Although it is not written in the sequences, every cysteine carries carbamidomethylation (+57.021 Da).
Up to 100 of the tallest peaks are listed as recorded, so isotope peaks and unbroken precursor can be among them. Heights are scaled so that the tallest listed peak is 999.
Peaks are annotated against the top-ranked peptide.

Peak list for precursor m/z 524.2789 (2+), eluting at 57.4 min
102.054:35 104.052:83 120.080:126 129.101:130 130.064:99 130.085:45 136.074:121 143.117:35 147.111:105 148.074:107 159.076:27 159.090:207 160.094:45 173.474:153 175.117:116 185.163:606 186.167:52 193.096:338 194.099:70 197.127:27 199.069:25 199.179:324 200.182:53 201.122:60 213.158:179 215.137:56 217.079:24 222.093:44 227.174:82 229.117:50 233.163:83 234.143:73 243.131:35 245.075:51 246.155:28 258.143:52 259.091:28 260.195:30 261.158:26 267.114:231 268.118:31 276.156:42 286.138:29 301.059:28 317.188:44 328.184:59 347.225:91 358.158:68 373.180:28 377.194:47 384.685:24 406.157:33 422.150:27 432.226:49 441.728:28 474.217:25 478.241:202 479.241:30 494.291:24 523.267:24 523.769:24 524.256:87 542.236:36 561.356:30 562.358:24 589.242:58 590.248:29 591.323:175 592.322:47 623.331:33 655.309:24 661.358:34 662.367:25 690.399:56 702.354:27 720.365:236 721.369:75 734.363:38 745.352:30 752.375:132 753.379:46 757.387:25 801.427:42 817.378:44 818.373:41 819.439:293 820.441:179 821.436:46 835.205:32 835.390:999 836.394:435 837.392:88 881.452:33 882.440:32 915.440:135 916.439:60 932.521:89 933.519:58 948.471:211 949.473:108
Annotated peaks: y1 +R at 175.117 | y2 +A at 246.155 | y3 +M at 377.194 | y4 +T at 478.241 | y5 +L at 591.323 | y6 +E at 720.365 | y7 +D at 835.390 | y8 +L at 948.471 | b2 +VL at 213.158 | b3 +D at 328.184 | y6-18 at 702.354 | y7-18 at 817.378 | a2 at 185.163 | LDE internal at 358.158 | immonium E at 102.054 | immonium M at 104.052 | a2+i at 186.167 | y4+i at 479.241 | y5+i at 592.322 | y6+i at 721.369 | y7+i at 836.394 | y7+2i at 837.392 | y8+i at 949.473
Proposed peptides:
- VLDELTMAR	99%
PTMs: none; Formula: C44H78N12O15S; Calculated monoisotopic mass: 1046.5430 Da; Mass error: +0.2 ppm; Bonds covered: 8 of 8; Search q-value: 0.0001; Organism: Labeo rohita; Measured neutral mass: 1046.543 Da

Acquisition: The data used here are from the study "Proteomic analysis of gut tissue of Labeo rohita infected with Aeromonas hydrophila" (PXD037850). Organism of origin: Labeo rohita. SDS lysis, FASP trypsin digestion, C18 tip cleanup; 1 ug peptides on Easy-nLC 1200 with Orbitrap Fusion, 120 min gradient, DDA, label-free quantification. Conditions of this sample: material: intestine tissue; treatment: vehicle (PBS injection); time: 48 hours post infection. Digestion of the proteins employed trypsin. The mass spectrometer used was Orbitrap Fusion, with HCD as the fragmentation method.